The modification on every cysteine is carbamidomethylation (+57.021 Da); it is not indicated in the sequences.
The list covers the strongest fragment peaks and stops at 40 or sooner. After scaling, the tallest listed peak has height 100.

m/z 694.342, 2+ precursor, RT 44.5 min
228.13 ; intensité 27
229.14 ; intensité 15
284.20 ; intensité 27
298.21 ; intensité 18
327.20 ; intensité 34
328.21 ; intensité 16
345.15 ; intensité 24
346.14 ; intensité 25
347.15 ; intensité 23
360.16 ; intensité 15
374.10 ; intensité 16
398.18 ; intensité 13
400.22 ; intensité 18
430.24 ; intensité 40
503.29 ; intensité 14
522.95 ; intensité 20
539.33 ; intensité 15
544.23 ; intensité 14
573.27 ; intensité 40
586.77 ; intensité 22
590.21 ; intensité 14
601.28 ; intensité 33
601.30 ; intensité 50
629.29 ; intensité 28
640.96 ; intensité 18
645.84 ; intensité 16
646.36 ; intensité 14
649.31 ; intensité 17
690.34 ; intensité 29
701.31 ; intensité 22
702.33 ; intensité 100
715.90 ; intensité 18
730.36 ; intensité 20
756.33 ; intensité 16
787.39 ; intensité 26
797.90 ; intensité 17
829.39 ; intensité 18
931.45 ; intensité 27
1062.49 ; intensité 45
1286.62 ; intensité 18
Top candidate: INVMDITPAEER (0.90)
Theoretical neutral mass: 1386.6813 Da
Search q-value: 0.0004
Measured neutral mass: 1386.669 Da
Annotated peaks: b2 = 228.13, b3 = 327.20, NVM internal = 345.15, VMD internal = 346.14, b5 = 573.27, y5 = 601.28, y11-17^2 = 629.29, y6 = 702.33, b7 = 787.39

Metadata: Enzyme used for proteolysis: trypsin.